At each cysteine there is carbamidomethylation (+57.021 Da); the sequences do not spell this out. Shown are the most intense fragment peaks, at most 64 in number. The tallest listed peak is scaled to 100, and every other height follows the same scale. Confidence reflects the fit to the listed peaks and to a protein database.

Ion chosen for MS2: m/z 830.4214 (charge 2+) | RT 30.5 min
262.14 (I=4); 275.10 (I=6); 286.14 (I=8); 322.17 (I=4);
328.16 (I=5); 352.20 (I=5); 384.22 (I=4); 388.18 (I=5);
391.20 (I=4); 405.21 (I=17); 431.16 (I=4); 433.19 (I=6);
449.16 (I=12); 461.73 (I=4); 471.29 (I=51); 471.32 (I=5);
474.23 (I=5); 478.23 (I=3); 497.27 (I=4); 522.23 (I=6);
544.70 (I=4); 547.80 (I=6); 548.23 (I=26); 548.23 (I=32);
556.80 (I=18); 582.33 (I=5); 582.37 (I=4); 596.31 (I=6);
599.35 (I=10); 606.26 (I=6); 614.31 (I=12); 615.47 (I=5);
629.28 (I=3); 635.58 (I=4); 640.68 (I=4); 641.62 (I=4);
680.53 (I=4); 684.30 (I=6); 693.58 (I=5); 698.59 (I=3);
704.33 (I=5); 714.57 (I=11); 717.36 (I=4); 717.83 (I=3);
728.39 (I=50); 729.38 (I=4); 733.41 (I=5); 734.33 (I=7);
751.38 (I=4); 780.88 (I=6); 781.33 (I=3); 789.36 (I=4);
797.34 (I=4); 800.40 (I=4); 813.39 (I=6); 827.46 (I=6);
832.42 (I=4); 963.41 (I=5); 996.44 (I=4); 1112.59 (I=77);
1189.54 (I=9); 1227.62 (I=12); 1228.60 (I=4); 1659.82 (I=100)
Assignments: {"471.29": "y4", "599.35": "y5 +Q", "728.39": "y6 +Q[+0.9840]", "827.46": "y7 +V", "1112.59": "y10 +PST", "556.80": "y10^2", "1227.62": "y11 +D", "614.31": "y11^2", "780.88": "y14^2 +EGF", "286.14": "b3 +VEG", "548.23": "b5 +FD", "1189.54": "b11", "582.33": "y5-17", "1659.82": "precursor", "449.16": "internal EGFD"}
Possible peptides:
1. VEGFDPSTVQ[+0.9840]QPINK (0.85)
2. something else (0.15)
Modifications: deamidation on Q10 | Formula: C73H114N18O26 | Theoretical neutral mass: 1658.8152 Da | Error: +7.9 ppm | Explained intensity: 61% | Protein: Valine--tRNA ligase (valS, Q9A8N3) | Species: Caulobacter vibrioides

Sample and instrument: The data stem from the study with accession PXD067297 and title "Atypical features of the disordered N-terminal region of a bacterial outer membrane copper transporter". The sample under study is from Caulobacter vibrioides NA1000. Sample details: strain: NA1000; medium: PYE. The digesting enzyme was trypsin. Analysis was carried out on timsTOF Pro.